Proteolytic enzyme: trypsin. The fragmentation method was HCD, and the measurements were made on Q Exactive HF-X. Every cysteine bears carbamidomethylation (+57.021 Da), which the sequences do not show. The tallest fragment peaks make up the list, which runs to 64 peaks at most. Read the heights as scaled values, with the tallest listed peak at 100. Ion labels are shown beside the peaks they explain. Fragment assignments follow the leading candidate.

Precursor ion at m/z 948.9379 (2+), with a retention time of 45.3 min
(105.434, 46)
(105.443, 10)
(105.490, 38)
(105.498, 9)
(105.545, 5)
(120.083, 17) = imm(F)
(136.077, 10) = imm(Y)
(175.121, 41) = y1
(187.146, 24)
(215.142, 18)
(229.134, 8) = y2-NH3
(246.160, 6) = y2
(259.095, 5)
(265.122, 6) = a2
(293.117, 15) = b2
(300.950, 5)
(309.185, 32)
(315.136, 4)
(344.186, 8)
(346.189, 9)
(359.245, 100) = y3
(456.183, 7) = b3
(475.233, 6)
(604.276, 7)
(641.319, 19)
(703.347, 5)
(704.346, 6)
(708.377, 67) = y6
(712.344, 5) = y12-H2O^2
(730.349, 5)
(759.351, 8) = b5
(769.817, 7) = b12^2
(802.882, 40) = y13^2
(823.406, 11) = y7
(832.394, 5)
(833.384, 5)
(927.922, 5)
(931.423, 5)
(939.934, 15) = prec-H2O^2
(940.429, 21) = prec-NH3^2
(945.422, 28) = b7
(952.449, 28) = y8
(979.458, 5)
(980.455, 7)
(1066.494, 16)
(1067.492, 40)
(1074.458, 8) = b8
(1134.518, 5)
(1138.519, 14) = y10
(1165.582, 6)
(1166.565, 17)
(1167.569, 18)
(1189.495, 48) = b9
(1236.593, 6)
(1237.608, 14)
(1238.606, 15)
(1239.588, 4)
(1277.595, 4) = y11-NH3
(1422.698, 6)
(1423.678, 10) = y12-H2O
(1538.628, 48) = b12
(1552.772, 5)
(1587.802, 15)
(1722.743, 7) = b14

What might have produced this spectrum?
1) YEYFRADEDYADIAR 99%
Probably mixed in: TLEEGQAVSFEVEEGNR, 2+, precursor 947.46. Ions: 215.14 -> b2 | 344.19 -> b3 | 346.19 -> y3 | 475.23 -> y4 | 604.28 -> y5 | 703.35 -> y6 | 832.39 -> y7 | 979.46 -> y8 | 1066.49 -> y9